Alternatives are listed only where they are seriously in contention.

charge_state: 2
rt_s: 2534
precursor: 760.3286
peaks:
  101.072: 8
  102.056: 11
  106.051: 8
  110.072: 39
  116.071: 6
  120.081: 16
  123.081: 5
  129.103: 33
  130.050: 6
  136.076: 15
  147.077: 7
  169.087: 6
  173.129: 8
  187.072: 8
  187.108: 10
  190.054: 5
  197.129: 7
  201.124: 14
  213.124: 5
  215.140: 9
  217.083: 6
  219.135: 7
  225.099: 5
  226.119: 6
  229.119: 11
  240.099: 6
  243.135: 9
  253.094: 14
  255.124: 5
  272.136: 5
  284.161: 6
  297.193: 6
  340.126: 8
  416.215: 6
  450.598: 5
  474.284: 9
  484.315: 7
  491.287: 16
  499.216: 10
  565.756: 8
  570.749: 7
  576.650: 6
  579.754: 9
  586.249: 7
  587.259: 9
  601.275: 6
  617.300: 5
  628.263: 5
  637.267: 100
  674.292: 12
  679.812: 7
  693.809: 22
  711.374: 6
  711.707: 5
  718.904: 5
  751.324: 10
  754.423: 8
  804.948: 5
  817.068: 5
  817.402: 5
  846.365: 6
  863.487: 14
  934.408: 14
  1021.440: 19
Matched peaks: imm(E) 102.056, imm(H) 110.072, imm(Y) 136.076, int. ES 217.083, int. SH 225.099, y2-H2O 229.119, int. HD 253.094, b2 272.136, int. SHD 340.126, y4 499.216, b9-H2O++ 570.749, b9++ 579.754, y5 586.249, b4 587.259, b10-H2O++ 628.263, b10++ 637.267, b5 674.292, b11++ 693.809, parent-H2O++ 751.324, y7 846.365, b7 934.408, b8 1021.440
Assignment: RDWESPYSHDLD
Probability: 0.99
Other contenders: nothing close
Modifications: none | Molecular formula: C66H90N18O24 | Theoretical neutral mass: 1518.6375 Da | Precursor error: +3.4 ppm | Bond coverage: 8 of 11 | Stretches of unproven order: R1-D2, W3-E4, P6-Y7

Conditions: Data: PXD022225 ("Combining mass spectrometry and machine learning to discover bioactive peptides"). Source species: Mus musculus. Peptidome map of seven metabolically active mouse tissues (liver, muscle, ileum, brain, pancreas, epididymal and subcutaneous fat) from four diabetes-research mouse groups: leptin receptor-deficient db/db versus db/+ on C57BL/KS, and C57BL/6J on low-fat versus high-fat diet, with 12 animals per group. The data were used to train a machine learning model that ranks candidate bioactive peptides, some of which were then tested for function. Conditions of this sample: material: brain; strain: C57BL/KS; genotype: Lepr db/+; health: lean control; time: age 15 weeks. Was there a digestion step? No, the peptides were measured without protease treatment. The peptide ions were fragmented by HCD.